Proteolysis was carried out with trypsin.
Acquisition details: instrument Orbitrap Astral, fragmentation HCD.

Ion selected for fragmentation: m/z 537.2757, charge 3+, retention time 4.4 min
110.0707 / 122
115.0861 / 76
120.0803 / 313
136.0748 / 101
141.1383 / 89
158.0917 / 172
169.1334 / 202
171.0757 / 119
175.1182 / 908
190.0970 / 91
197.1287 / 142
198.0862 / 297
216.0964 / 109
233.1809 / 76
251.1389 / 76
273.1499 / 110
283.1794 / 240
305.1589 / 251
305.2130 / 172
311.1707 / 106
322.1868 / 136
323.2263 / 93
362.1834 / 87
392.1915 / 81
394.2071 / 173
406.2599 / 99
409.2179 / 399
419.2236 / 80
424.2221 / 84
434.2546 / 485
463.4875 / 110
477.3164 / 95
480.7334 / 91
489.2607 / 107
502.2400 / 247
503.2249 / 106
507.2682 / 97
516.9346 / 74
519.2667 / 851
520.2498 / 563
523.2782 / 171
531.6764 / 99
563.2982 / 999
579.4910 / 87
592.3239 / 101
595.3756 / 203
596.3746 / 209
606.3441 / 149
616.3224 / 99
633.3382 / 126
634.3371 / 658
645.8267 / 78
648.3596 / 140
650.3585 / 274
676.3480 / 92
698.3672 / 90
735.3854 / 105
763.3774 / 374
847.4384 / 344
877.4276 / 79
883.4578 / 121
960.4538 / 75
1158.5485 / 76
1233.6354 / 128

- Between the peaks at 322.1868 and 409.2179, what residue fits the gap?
  They sit 87.0311 apart, and that matches serine (S) (residue mass 87.0320).

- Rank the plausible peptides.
  (tmtpro)-EEAENT(-h2o)LQSFR
Assignment confidence: 90%

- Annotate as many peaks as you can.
  120.0803 (immonium F); 158.0917 (y1-NH3); 169.1334 (int. T(-h2o)L-CO); 175.1182 (y1); 197.1287 (int. T(-h2o)L); 198.0862 (int. NT(-h2o)); 216.0964 (int. QS); 305.1589 (y2-NH3); 305.2130 (intact tag); 311.1707 (int. NT(-h2o)L); 322.1868 (y2); 392.1915 (y3-NH3); 406.2599 (a1); 409.2179 (y3); 424.2221 (y7^2+); 434.2546 (b1); 519.2667 (y4-H2O); 520.2498 (y4-NH3); 563.2982 (b2); 606.3441 (a3); 616.3224 (b3-H2O); 633.3382 (y5-NH3); 634.3371 (b3); 650.3585 (y5); 735.3854 (a4); 763.3774 (b4); 847.4384 (y7); 877.4276 (b5); 960.4538 (b6); 1158.5485 (y10-H2O)

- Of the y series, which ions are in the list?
  y1, y2, y3, y5 and y7.

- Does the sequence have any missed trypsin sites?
  Missed cleavages: none.

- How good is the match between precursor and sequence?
  The computed m/z is 537.2762; the error is therefore -1.0 ppm.

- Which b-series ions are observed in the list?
  b1, b2, b3, b4, b5 and b6.